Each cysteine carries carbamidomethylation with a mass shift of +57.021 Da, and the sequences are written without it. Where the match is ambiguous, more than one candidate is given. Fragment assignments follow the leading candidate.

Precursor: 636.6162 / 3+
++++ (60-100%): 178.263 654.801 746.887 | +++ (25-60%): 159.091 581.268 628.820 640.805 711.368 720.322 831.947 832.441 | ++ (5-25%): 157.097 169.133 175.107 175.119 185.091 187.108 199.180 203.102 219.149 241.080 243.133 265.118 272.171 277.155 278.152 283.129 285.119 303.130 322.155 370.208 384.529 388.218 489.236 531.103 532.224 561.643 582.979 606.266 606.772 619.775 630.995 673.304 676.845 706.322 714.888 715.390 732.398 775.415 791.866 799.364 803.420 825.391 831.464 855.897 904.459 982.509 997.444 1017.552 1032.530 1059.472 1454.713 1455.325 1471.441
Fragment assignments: 654.801 [b12^2]; 159.091 [W immonium]; 581.268 [b11^2]; 720.322 [b13^2]; 175.107 [a2]; 203.102 [b2]; 283.129 [y2]; 265.118 [y2-H2O]; 185.091 [b2-H2O]; 532.224 [b5]
Best candidate: TTEEAIHANHGFMWYT (prob. 90%)
Modified residues: none
Calculated monoisotopic mass: 1906.8308 Da
Explained intensity: 23%
Bonds covered: 6 of 15
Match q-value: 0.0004
Protein: NADH dehydrogenase [ubiquinone] 1 alpha subcomplex subunit 13 (NDUFA13, A0A0A0MWK0)
Neutral mass: 1906.827 Da

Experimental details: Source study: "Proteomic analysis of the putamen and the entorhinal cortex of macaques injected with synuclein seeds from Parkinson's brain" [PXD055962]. Experimental condition: organism: Papio (baboon). Peptides were generated by digestion with trypsin. Peptides were fragmented with HCD and the spectra were recorded on Orbitrap Fusion Lumos.